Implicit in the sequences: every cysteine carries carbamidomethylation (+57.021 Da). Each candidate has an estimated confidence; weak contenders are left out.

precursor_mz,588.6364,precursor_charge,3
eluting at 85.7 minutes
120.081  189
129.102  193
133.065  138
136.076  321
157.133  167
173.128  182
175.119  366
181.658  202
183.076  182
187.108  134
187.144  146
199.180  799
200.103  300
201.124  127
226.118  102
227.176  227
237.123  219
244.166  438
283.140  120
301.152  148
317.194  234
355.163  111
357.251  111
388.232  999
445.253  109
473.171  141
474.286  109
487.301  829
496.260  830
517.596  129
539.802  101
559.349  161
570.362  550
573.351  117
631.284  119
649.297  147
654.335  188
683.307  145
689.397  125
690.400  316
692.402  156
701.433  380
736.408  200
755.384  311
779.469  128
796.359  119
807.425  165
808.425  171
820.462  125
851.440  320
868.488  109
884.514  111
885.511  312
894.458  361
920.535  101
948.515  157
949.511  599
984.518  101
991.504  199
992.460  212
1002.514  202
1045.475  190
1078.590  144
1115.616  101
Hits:
1. AQTYGQLDDALTVAAAR - high
Modifications: none | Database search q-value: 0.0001 | Source protein: Alpha-keto-acid decarboxylase (kdc, P9WG37) | Species: Mycobacterium tuberculosis | Neutral mass: 1762.887 Da | Residues whose order the peaks leave open: A1-Q2, Y4-Q6, L7-A10, L11-T12
Assigned peaks: y_4 388.232, y_5 487.301, y_7 701.433, y_1 175.119, immonium Y 136.076, b_2 200.103, y_3 317.194, b_2-NH3 183.076, b_3 301.152, b_6 649.297, b_3-H2O 283.140, b_6-H2O 631.284, y_10-H2O 984.518, y_11 1115.616

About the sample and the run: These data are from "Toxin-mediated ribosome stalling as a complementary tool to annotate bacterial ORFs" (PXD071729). The sample was taken from Mycobacterium tuberculosis H37Rv. For digestion, trypsin was used. For these measurements the instrument was Orbitrap Eclipse.